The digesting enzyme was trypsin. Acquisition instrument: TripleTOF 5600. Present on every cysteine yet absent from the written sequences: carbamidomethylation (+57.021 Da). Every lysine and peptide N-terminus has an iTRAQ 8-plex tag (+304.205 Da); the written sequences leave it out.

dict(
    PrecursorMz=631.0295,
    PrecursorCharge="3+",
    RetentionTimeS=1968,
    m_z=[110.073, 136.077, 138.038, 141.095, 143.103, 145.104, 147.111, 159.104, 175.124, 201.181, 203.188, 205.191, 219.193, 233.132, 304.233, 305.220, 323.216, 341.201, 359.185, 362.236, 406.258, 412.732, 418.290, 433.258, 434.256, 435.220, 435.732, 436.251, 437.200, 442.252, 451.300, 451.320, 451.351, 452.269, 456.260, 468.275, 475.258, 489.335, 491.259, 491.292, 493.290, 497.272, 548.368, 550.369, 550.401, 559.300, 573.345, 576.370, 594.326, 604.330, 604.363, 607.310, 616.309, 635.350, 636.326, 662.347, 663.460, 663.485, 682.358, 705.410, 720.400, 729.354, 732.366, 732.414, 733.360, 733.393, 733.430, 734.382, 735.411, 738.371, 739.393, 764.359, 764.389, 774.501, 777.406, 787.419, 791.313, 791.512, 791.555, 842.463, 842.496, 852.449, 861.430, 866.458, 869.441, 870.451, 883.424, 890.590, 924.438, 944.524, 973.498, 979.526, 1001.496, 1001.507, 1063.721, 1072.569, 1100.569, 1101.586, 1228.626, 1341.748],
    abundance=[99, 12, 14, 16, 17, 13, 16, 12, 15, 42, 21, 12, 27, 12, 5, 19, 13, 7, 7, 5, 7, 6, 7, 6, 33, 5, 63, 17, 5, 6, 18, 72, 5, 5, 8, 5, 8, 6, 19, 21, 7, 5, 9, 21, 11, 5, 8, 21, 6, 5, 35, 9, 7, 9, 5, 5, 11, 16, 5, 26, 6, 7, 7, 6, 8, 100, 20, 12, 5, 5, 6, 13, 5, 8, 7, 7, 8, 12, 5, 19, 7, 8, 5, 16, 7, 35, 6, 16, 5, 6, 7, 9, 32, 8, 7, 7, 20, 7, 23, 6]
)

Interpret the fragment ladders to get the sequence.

Precursor neutral mass is 1890.067 Da (m/z 631.0295, charge state 3+).

Here is the y series, read from the C-terminus and starting from water plus a proton (19.018):
y1 451.320: +432.302 = K(+304.21)
y3 663.460: +212.140 = possibly L/I + V
y5 890.590: +227.130 = possibly A + R, or L/I + N, or Q + V
Last y -> MH+ (whole peptide): 1000.48 = a stretch of undetermined residues

b-ion series, N-terminus onward, starting at 1.007 (a proton):
b1 434.256: +433.249 = E with the terminal +304.21
b3 604.363: +170.107 = possibly A + V, or G + L/I
b4 733.393: +129.030 = E
b5 870.451: +137.058 = H
b6 1001.507: +131.056 = M
b7 1100.569: +99.062 = V
b8 1228.626: +128.057 = Q
Delta mass, final b ion to full peptide (MH+ minus water): 644.44 = a stretch of undetermined residues

So far the sequence reads E<170.107>EHMVQ<212.140>K, with masses in place of the unread parts.

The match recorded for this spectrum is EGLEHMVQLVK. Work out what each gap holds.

170.107 Da is GL, whose residues add up to 170.106.
212.140 Da is LV, whose residues add up to 212.152.
Calculated mass 1890.086 Da; observed 1890.067 Da.

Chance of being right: 99%
Interpreted peaks:
451.320: y1 +K
663.460: y3 +LV
890.590: y5 +VQ
434.256: b1 +E
604.363: b3 +GL
733.393: b4 +E
870.451: b5 +H
435.732: b5²⁺
1001.507: b6 +M
1100.569: b7 +V
1228.626: b8 +Q
774.501: y4-NH3
852.449: b5-H2O
662.347: b9-H2O²⁺
406.258: a1
576.370: a3
705.410: a4
842.463: a5
973.498: a6
1072.569: a7
110.073: immonium H